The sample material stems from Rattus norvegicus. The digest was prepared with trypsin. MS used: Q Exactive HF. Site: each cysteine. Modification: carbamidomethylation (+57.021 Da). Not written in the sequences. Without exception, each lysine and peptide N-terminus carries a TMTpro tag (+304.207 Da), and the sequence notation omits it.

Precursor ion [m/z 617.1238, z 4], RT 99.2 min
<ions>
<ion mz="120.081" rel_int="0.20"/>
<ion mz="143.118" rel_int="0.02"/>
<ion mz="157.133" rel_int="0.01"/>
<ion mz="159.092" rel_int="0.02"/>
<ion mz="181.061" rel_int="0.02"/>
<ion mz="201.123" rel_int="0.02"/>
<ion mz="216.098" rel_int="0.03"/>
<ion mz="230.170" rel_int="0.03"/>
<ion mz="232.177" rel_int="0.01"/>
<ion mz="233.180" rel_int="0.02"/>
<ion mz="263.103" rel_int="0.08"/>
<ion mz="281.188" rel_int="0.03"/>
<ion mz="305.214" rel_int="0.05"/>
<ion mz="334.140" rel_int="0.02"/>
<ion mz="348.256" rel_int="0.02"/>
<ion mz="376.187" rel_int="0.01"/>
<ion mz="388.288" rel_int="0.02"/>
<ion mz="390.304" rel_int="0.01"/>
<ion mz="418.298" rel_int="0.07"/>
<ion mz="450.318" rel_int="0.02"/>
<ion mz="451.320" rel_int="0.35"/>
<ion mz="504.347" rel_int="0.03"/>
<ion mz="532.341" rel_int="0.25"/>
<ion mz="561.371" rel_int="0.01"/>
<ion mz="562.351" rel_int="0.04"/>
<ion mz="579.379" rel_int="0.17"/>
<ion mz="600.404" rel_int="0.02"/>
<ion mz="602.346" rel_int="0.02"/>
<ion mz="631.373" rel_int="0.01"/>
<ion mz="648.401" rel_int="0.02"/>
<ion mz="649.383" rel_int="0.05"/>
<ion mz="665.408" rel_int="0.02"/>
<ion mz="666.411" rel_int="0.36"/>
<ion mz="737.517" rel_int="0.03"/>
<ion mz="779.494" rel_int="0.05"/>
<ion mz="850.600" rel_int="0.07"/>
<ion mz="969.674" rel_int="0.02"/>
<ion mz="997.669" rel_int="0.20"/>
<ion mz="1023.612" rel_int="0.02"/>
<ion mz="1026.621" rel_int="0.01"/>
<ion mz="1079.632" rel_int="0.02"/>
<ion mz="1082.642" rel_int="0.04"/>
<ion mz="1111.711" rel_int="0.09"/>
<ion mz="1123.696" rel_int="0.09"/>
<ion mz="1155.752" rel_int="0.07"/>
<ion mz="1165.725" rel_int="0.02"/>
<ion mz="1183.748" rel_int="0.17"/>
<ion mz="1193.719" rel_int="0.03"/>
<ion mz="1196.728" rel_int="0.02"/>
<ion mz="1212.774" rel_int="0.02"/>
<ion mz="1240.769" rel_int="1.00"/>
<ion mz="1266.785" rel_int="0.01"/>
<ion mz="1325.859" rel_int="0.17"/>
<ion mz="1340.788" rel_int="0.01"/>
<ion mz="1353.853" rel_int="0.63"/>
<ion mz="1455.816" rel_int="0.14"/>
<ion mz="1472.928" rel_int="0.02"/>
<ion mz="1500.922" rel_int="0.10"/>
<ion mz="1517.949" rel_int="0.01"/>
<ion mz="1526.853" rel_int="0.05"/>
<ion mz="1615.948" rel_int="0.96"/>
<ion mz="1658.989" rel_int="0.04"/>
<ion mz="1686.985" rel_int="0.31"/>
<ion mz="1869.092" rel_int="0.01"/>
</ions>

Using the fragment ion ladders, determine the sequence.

The precursor ion at m/z 617.1238 carries charge 4+, so its neutral mass is 2464.466 Da.

y series read C-terminus first; origin at water plus a proton (19.018):
y1 451.320: +432.302 = K(+304.21)
y2 579.379: +128.059 = Q
y3 666.411: +87.032 = S
y4 779.494: +113.083 = L/I
Gap from the last y ion to MH+: 1685.98 = a gap, not read here

Stepping through the b ions from the N-terminus, beginning from a proton (1.007):
b1 737.517: +736.510 = K(+304.21) with the terminal +304.21
b2 850.600: +113.083 = L/I
b3 997.669: +147.069 = F
b4 1183.748: +186.079 = W
b5 1240.769: +57.021 = G
b6 1353.853: +113.084 = L/I
b7 1500.922: +147.069 = F
b8 1615.948: +115.026 = D
b9 1686.985: +71.037 = A

The match is the peptide KLFWGIFDALSQK. Its calculated mass is 2464.466 Da. Note that the steps do not separate L from I.

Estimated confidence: high, 99%
Ions assigned:
  120.081 F immonium
  159.092 W immonium
  201.123 LS internal
  216.098 SQ internal
  263.103 FD internal
  305.214 whole tag
  334.140 FDA internal
  376.187 IFD internal
  451.320 y1
  561.371 y2-H2O
  562.351 y2-NH3
  579.379 y2
  648.401 y3-H2O
  649.383 y3-NH3
  666.411 y3
  737.517 b1
  779.494 y4
  850.600 b2
  969.674 a3
  997.669 b3
  1155.752 a4
  1183.748 b4
  1212.774 a5
  1240.769 b5
  1325.859 a6
  1353.853 b6
  1472.928 a7
  1500.922 b7
  1615.948 b8
  1658.989 a9
  1686.985 b9
  1869.092 b11-H2O